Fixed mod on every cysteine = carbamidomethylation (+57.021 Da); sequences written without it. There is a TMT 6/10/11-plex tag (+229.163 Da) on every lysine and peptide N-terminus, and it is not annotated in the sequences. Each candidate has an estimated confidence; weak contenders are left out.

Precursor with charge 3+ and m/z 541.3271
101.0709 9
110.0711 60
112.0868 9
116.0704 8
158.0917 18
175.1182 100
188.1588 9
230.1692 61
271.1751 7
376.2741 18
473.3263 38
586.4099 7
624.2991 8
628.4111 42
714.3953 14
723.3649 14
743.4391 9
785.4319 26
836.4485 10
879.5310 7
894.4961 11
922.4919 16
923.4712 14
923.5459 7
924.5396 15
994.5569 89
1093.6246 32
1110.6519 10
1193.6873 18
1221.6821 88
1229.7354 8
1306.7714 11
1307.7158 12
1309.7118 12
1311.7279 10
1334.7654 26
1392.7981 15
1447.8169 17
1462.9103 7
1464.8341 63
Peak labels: [(175.12, "y(1)"), (628.41, "y(5)"), (743.44, "y(6)"), (1229.74, "y(8)"), (879.53, "b(3)"), (994.56, "b(4)"), (1093.62, "b(5)"), (1221.68, "b(6)"), (1334.77, "b(7)"), (158.09, "y(1)-NH3"), (271.18, "y(2)-NH3"), (1193.69, "a(6)"), (1306.77, "a(7)"), (101.07, "immonium Q"), (112.09, "immonium R-NH3"), (230.17, "cleaved tag")]
Potential peptides:
1. YKEDVQLLR 99%
Chemical formula: C68[13C]8H126N16[15N]2O20 | Calculated monoisotopic mass: 1620.9605 Da | Intensity explained: 56% | Bond coverage: 7 of 8 | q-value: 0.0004 | Protein: Beta-glucosidase (NEMVEDRAFT_v1g86012, A7RLI8) | Position in protein: 69-77 | Observed mass: 1620.959 Da | Order not shown by the fragments: K2-E3

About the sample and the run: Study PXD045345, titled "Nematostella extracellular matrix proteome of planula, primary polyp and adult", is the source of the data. Organism(s): Nematostella vectensis. Sample details: material: decellularized mesoglea (extracellular matrix). Cleavage enzyme: trypsin. What were the spectra measured on? Q Exactive.